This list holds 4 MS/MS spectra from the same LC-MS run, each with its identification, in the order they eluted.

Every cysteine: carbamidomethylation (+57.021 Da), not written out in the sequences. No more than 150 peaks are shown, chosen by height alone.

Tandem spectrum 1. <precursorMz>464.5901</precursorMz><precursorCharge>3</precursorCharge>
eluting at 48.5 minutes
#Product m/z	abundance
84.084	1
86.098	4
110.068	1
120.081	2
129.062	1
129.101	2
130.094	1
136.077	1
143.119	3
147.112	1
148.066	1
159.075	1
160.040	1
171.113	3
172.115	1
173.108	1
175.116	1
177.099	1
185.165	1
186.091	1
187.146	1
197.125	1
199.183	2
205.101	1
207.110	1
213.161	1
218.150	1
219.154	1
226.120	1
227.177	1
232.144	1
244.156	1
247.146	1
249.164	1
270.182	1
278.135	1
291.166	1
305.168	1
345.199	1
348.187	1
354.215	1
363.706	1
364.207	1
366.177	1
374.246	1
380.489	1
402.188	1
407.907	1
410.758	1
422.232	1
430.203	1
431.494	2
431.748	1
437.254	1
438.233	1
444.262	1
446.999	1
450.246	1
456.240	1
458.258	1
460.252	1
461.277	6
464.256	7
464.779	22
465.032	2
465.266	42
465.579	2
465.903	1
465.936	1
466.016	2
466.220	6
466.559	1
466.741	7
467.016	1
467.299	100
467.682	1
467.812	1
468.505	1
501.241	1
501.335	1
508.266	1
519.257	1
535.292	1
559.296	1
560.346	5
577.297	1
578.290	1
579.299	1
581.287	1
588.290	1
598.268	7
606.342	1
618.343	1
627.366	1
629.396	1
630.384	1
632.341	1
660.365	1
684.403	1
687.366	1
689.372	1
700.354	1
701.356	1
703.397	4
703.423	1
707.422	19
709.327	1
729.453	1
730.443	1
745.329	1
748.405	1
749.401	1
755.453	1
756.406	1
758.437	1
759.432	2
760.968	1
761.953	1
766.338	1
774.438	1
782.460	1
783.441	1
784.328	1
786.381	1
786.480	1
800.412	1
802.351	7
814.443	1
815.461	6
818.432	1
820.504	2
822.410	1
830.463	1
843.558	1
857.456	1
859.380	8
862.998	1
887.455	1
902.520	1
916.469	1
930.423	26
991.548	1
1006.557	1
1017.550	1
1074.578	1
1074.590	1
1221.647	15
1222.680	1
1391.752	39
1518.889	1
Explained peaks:
y1 +K: 147.11
y6: 606.34
y7 +P: 703.40
y8 +A: 774.44
y10 +DK: 1017.55
y11 +G: 1074.58
y12 +F: 1221.65
b2 +AV: 171.11
b9: 857.46
y1-H2O: 129.10
a2: 143.12
prec: 1391.75
L/I immonium: 86.10
F immonium: 120.08
b2 isotope: 172.12
Possible sequences:
* AVFGDKAPAISSTK - 90%

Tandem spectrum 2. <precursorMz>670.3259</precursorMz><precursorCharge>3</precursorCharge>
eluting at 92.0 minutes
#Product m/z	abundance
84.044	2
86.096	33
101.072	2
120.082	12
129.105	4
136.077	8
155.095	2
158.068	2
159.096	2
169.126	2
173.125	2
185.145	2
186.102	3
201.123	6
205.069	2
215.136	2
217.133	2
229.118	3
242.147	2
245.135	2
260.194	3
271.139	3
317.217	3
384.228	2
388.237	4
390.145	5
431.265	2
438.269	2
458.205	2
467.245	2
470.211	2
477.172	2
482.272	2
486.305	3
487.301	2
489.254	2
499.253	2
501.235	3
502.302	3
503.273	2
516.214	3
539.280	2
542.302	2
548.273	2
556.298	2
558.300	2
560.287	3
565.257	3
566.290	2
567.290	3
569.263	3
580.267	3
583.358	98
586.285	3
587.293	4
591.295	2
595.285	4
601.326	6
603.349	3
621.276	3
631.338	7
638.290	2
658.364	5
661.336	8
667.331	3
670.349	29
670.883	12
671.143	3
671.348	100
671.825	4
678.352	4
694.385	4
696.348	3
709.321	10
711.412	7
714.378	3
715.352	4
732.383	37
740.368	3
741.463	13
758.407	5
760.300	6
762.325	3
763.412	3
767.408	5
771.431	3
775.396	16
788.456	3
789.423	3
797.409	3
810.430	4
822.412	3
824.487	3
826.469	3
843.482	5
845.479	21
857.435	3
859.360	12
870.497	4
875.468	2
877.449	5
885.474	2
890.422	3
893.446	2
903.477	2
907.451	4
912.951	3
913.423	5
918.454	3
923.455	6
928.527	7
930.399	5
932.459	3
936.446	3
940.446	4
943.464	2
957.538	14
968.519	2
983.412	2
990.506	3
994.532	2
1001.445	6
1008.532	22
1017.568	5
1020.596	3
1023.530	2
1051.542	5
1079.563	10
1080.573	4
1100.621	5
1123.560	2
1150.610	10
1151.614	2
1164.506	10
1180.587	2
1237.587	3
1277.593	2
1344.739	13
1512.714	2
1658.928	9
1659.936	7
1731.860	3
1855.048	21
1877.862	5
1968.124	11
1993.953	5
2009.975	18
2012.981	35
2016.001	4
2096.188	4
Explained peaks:
y2 +KL: 260.19
y3 +G: 317.22
y5 +NA: 502.30
y6 +E: 631.34
y7 +T: 732.38
y8 +L: 845.48
y9 +Y: 1008.53
y10 +A: 1079.56
y11 +A: 1150.61
y16^2+: 810.43
b4: 390.15
b5 +S: 477.17
b8 +PEG: 760.30
b9 +V: 859.36
b10 +A: 930.40
b11 +A: 1001.45
b12 +Y: 1164.51
b13 +L: 1277.59
b19: 1877.86
y7-H2O: 714.38
y7-NH3: 715.35
y9-H2O: 990.51
y11-NH3^2+: 567.29
b11-H2O: 983.41
E-H2O immonium: 84.04
L/I immonium: 86.10
Y immonium: 136.08
y10 isotope: 1080.57
y11 isotope: 1151.61
Possible sequences:
* GM[Oxidation]NASPEGVAAYLTENAGKL - 99%

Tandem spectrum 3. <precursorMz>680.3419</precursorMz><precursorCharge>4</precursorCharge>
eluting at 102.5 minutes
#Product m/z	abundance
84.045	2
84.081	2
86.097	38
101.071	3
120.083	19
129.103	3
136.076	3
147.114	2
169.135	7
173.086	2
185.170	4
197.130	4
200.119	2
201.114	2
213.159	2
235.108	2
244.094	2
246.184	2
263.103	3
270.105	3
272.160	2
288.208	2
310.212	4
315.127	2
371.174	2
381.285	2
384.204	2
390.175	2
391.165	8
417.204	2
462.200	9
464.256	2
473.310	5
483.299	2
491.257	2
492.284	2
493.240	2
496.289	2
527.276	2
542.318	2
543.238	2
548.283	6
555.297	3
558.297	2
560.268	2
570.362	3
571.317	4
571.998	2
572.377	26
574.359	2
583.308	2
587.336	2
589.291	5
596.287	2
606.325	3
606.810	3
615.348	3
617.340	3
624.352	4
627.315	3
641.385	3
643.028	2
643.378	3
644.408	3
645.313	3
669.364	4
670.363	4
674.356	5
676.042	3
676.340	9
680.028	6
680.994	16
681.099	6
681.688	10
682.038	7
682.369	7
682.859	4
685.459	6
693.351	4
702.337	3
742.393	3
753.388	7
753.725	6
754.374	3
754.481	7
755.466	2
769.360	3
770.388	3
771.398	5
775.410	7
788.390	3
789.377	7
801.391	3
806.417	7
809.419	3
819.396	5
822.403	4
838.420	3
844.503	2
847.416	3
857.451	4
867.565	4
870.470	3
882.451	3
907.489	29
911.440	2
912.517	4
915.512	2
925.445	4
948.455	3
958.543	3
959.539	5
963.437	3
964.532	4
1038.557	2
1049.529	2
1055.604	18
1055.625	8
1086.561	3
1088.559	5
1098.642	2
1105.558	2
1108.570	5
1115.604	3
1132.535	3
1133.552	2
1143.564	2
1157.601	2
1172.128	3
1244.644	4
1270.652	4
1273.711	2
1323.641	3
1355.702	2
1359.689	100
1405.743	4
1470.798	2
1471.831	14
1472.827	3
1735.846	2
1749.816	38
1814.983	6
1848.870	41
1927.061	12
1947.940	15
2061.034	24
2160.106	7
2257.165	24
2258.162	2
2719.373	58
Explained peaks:
y8: 963.44
y9^2+ +R: 560.27
y13^2+: 789.38
y15 +GD: 1749.82
y16 +V: 1848.87
y17 +V: 1947.94
y18 +L: 2061.03
y19 +V: 2160.11
y20 +P: 2257.17
b2 +FD: 263.10
b3 +Q: 391.17
b4 +A: 462.20
b7 +PVL: 771.40
b8 +V: 870.47
y6-H2O: 596.29
b7-H2O: 753.39
b7-NH3: 754.37
a2: 235.11
int. PVL: 310.21
int. LDRY: 548.28
Q-NH3 immonium: 84.05
L/I immonium: 86.10
Q immonium: 101.07
F immonium: 120.08
Y immonium: 136.08
y20 isotope: 2258.16
Possible sequences:
* FDQAPVLVVGDVMLDRYWHGGTSR - 90%

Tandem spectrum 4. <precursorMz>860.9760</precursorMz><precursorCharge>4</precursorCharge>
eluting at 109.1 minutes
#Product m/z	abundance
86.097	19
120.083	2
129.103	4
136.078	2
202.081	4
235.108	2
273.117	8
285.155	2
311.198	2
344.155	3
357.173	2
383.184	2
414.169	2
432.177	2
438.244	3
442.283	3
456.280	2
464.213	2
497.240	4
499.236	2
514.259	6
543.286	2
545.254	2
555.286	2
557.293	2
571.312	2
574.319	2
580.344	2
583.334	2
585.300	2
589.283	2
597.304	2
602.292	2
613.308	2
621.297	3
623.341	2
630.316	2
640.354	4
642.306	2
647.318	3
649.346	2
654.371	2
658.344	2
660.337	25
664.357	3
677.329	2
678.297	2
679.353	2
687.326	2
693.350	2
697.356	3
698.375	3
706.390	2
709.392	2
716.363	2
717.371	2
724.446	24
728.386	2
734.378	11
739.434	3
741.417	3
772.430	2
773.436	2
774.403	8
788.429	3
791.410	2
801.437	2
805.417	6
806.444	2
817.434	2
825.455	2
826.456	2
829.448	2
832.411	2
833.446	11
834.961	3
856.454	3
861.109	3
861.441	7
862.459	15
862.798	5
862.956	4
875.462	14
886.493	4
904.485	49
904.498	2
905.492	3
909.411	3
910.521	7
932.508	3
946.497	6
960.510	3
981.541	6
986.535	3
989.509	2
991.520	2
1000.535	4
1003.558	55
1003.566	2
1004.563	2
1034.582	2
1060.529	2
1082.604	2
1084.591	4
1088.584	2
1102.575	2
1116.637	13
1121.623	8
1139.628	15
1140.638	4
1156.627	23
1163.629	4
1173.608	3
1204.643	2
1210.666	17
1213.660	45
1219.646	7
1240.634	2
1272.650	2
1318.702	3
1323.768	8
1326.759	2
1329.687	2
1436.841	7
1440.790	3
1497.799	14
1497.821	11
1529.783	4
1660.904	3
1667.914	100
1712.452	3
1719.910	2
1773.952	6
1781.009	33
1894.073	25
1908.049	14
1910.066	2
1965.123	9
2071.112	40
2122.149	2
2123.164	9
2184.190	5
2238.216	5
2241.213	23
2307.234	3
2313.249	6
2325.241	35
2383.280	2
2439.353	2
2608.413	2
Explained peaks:
y4: 464.21
y6 +PV: 660.34
y7 +K: 788.43
y8 +S: 875.46
y8^2+: 438.24
y9 +A: 946.50
y11 +PL: 1156.63
y12 +G: 1213.66
y13 +L: 1326.76
y14 +N: 1440.79
y15 +G: 1497.80
y17 +GL: 1667.91
y18 +L: 1781.01
y19 +I: 1894.07
y20 +A: 1965.12
y22 +GT: 2123.16
y23 +D: 2238.22
y24 +S: 2325.24
y25^2+ +I: 1219.65
y27 +AV: 2608.41
b6: 621.30
b7 +L: 734.38
b8 +V: 833.45
b9 +A: 904.49
b10 +V: 1003.56
b11 +I: 1116.64
b13 +SD: 1318.70
b16^2+ +GTA: 774.40
b17 +I: 1660.90
b18 +L: 1773.95
y1-H2O: 129.10
y11-NH3: 1139.63
y17-H2O^2+: 825.46
y24-H2O: 2307.23
y25-H2O^2+: 1210.67
b7-H2O: 716.36
b9-H2O: 886.49
b10-NH3: 986.54
b14-H2O^2+: 679.35
b16-H2O: 1529.78
a7: 706.39
prec-H2O^4+: 856.45
int. GNL: 285.16
L/I immonium: 86.10
Y immonium: 136.08
b9 isotope: 905.49
b10 isotope: 1004.56
y11-NH3 isotope: 1140.64
Possible sequences:
* YTGKGNLVAVISDGTAILGLGNLGPLASKPVMEGK - 99%

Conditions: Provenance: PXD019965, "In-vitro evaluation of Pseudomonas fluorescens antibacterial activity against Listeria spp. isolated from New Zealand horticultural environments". The sample was sourced from Pseudomonas fluorescens. Pseudomonas fluorescens isolates from an apple packhouse that inhibit Listeria on solid media were profiled by whole-cell lysate proteomics to compare secretion system proteins, especially the type VI secretion system, among strains. Four strains were analysed. Cultures grown 24 h in BHI broth, pelleted; whole-cell lysates urea-denatured, cysteines alkylated with iodoacetamide, trypsin digested; nanoLC-MS/MS on TripleTOF 6600 with information-dependent acquisition, ProteinPilot search against UniProt P. fluorescens. Conditions of this sample: material: cells; medium: BHI broth; time: 24 h growth; extract: whole-cell lysate, tryptic digest. The enzyme used for digestion was trypsin. Instrument for these spectra: TripleTOF 6600.